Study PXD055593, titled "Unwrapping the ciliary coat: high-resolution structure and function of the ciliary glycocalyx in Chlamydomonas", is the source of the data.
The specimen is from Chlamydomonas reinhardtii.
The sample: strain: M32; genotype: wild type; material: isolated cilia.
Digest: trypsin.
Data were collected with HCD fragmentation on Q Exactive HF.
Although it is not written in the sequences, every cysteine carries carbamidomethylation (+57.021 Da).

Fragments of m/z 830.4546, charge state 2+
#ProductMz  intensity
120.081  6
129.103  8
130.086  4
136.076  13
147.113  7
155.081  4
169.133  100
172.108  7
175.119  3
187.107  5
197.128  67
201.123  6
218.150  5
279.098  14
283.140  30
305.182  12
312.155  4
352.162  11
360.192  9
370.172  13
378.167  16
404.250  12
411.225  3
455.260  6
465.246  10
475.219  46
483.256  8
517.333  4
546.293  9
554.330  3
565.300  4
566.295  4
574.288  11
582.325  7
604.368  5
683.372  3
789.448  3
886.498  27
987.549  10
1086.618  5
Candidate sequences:
  PVYDVVTPGQSIVSAK	0.99
Chemical formula: C75H122N18O24
Precursor mass error: +4.0 ppm
Matched intensity: 88%
Bond coverage: 13 of 15
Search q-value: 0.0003
Residues whose order the peaks leave open: P1-V2, G9-Q10
Marked peaks:
y1	147.113
y2	218.150
y3	305.182
y4	404.250
y5	517.333
y6	604.368
y8	789.448
y9	886.498
y10	987.549
y11	1086.618
b2	197.128
b3	360.192
b4	475.219
b5	574.288
y1-H2O	129.103
y1-NH3	130.086
y2-NH3	201.123
a2	169.133
a5	546.293
int(PG)	155.081
int(VS)	187.107
int(YD)	279.098
int(PGQ)	283.140
int(PGQS)	370.172
int(VYD)	378.167
int(PGQSI)	483.256
int(PGQSIV)	582.325
imm Y	136.076